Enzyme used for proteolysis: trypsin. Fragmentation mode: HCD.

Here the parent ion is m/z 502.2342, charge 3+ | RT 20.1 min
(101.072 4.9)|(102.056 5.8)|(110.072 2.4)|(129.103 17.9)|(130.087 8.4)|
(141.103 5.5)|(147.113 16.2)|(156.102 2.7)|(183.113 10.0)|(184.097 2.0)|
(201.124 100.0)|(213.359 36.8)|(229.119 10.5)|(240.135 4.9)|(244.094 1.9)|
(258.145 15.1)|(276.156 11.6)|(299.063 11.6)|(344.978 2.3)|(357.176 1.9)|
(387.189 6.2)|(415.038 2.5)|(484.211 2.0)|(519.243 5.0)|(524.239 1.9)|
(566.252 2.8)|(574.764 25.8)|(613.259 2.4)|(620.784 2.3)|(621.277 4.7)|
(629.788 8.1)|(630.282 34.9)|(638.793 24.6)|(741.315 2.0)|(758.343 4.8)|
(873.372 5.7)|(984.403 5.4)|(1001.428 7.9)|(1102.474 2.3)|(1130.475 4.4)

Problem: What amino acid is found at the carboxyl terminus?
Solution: Residue: lysine (K).

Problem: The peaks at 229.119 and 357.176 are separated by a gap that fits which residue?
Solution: Gap: 128.057 | Match: glutamine (Q) | Residue mass: 128.059

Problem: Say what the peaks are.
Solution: y1 at 147.113 | y2 at 276.156 | y4 at 519.243 | y8 2+ at 524.239 | y9 2+ at 574.764 | y10 2+ at 638.793 | b2 at 229.119 | b3 at 357.176 | y1-H2O at 129.103 | y1-NH3 at 130.087 | y2-H2O at 258.145 | y3-H2O at 387.189 | y9-NH3 2+ at 566.252 | y10-H2O 2+ at 629.788 | a2 at 201.124 | internal NE at 244.094 | Imm-Q at 101.072 | Imm-E at 102.056

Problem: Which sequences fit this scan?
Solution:
1. DLQTRDEQNEEK (0.99)

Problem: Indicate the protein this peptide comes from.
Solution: Myosin-10 (MYH10, P35580, Homo sapiens), residues 1579 to 1590.

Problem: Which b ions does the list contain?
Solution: b2 and b3.